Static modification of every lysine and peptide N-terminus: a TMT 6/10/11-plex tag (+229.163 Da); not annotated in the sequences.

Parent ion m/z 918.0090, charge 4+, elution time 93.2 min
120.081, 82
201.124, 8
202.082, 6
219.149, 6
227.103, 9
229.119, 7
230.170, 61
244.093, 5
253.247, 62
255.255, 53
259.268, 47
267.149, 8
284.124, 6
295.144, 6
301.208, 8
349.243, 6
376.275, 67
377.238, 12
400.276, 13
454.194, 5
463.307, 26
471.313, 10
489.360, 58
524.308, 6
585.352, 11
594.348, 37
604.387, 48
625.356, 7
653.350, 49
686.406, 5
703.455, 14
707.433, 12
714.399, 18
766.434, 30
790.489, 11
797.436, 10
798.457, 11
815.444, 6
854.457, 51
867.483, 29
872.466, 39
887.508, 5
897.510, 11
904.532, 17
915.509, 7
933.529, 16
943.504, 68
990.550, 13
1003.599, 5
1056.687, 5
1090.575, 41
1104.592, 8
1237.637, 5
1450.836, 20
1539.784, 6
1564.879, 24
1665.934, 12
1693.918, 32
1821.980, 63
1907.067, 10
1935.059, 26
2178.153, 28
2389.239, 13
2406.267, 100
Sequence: FFELTPEKNQ(deam)QLQDLDLFVNSVDLK, probability 40%; FFEITPEKNQ(deam)QLQDLDIFVNSVDIK, probability 40%; FFELTPEKN(deam)QQLQDLDLFVNSVDLK, probability 10%; FFELTPEKNQQ(deam)LQDLDLFVNSVDLK, probability 5%
Peaks accounted for (top candidate):
376.275  y_1
489.360  y_2
604.387  y_3
703.455  y_4
790.489  y_5
904.532  y_6
1003.599  y_7
377.238  b_1
524.308  b_2
653.350  b_3
766.434  b_4
867.483  b_5
1450.836  b_8
1564.879  b_9
1693.918  b_10
1821.980  b_11
1935.059  b_12
2178.153  b_14
2406.267  b_16
887.508  y_6-NH3
915.509  y_14-H2O++
2389.239  b_16-NH3
349.243  a_1
625.356  a_3
1665.934  a_10
1907.067  a_12
201.124  int. DL-CO
202.082  int. NS
227.103  int. PE
229.119  int. DL
244.093  int. NQ(deam)
120.081  Imm-F
230.170  tag ion

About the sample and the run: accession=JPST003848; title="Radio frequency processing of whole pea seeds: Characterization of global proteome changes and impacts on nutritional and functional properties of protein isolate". Sampled organism(s): Lathyrus oleraceus subsp. oleraceus. Sample details: material: seed protein isolate. Proteolysis was carried out with trypsin. Note that the instrument was Q Exactive.